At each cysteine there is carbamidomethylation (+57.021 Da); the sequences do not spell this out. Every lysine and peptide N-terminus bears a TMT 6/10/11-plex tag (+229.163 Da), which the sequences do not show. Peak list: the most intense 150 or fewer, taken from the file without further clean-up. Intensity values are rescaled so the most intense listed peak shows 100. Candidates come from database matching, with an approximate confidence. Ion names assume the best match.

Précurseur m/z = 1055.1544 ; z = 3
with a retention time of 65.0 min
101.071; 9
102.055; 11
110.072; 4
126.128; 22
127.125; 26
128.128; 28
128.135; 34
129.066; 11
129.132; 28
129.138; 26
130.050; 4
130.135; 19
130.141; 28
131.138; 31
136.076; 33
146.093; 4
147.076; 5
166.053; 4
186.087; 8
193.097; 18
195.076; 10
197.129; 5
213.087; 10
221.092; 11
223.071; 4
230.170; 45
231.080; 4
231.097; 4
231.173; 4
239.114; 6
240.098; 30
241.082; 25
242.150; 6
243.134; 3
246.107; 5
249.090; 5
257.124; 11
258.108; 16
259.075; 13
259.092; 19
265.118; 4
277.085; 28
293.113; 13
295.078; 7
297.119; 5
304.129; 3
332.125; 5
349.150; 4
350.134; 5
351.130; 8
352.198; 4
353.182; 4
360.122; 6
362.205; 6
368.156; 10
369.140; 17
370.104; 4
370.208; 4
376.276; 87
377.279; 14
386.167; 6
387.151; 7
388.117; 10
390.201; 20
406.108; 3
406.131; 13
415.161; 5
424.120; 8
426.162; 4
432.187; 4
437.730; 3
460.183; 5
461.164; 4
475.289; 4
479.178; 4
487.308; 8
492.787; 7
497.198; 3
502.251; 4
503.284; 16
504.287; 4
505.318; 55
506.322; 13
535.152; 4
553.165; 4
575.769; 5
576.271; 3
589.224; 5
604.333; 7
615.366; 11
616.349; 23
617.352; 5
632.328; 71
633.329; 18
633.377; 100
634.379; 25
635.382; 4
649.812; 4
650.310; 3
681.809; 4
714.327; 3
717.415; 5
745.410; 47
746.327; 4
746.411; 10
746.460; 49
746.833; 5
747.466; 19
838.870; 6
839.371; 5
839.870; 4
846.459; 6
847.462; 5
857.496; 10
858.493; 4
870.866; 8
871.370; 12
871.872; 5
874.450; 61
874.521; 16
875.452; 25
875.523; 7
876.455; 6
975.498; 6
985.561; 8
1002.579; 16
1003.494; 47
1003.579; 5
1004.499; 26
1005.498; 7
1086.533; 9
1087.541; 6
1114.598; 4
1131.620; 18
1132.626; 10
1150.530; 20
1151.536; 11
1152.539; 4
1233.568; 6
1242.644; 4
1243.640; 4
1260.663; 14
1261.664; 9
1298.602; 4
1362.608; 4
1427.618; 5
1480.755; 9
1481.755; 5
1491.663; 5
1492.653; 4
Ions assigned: y1 +K 376.276 | y2 +E 505.318 | y3 +Q 633.377 | y4 +I 746.460 | y5 +Q 874.521 | y6 +Q 1002.579 | y7 +E 1131.620 | y8 +E 1260.663 | y10 +GY 1480.755 | b1 +C 390.201 | b2 +L 503.284 | b3 +E 632.328 | b4 +L 745.410 | b5 +E 874.450 | b6 +E 1003.494 | b7 +M[Oxidation] 1150.530 | y2-H2O 487.308 | y3-H2O 615.366 | y3-NH3 616.349 | y5-NH3 857.496 | y6-H2O++ 492.787 | y7-NH3 1114.598 | y8-H2O 1242.644 | b7-CH4SO 1086.533 | b8-CH4SO 1233.568 | b9-CH4SO 1362.608 | b10-CH4SO 1491.663 | a1 362.205 | a2 475.289 | a3 604.333 | a4 717.415 | a5 846.459 | a6 975.498 | internal QG 186.087 | internal GY-CO 193.097 | internal GY 221.092 | internal EE-CO 231.097 | internal EQ-H2O 240.098 | internal EE-H2O 241.082 | internal QI 242.150 | internal LE 243.134 | internal EM[Oxidation]-CO 249.090 | internal QQ 257.124 | internal EQ 258.108 | internal EM[Oxidation]-H2O 259.075 | internal EE 259.092 | internal YE-CO 265.118 | internal EM[Oxidation] 277.085 | internal YE 293.113 | internal M[Oxidation]M[Oxidation] 295.078 | internal GYE-H2O 332.125 | internal QGY 349.150 | internal GYE 350.134 | internal EQQ-H2O 368.156 | internal EEQ-H2O 369.140 | internal QQI 370.208 | internal EQQ 386.167 | internal EEQ 387.151 | internal EEM[Oxidation]-H2O 388.117 | internal EM[Oxidation]M[Oxidation]-H2O 406.108 | internal EEM[Oxidation] 406.131 | internal EM[Oxidation]M[Oxidation] 424.120 | internal GYEE 479.178 | internal EEM[Oxidation]M[Oxidation] 553.165 | imm(Q) 101.071 | imm(E) 102.055 | imm(Y) 136.076 | cleaved tag 230.170 | tag reporter 126.128 | tag reporter 127.125 | tag reporter 128.128 | tag reporter 128.135 | tag reporter 129.132 | tag reporter 129.138 | tag reporter 130.135 | tag reporter 130.141 | tag reporter 131.138 | cleaved tag 13C 231.173 | y1 13C 377.279 | b2 13C 504.287 | y2 13C 506.322 | y3-NH3 13C 617.352 | b3 13C 633.329 | y3 13C 634.379 | y3 13C2 635.382 | b4 13C 746.411 | y4 13C 747.466 | a5 13C 847.462 | y5-NH3 13C 858.493 | b5 13C 875.452 | y5 13C 875.523 | b5 13C2 876.455 | y6 13C 1003.579 | b6 13C 1004.499 | b6 13C2 1005.498 | b7-CH4SO 13C 1087.541 | y7 13C 1132.626 | b7 13C 1151.536 | b7 13C2 1152.539 | y8-H2O 13C 1243.640 | y8 13C 1261.664 | y10 13C 1481.755
Peptide: CLELEEM[Oxidation]M[Oxidation]EEQGYEEQQIQEK
Probability: 0.99
Mass error: -1.1 ppm; Share of listed intensity explained: 87%; Residues whose order the peaks leave open: M8-Q11, G12-Y13

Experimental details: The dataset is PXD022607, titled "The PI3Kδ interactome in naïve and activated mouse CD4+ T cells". In terms of species, the sample is from Mus musculus. Conditions of this sample: material: CD4+ T cell blasts; extract: streptavidin affinity purification; mixed: p110δ-AviTag vs control pull-down, unstimulated vs TCR-stimulated. The proteins had been digested by trypsin. The spectra come from Q Exactive Plus, and fragmentation was by HCD.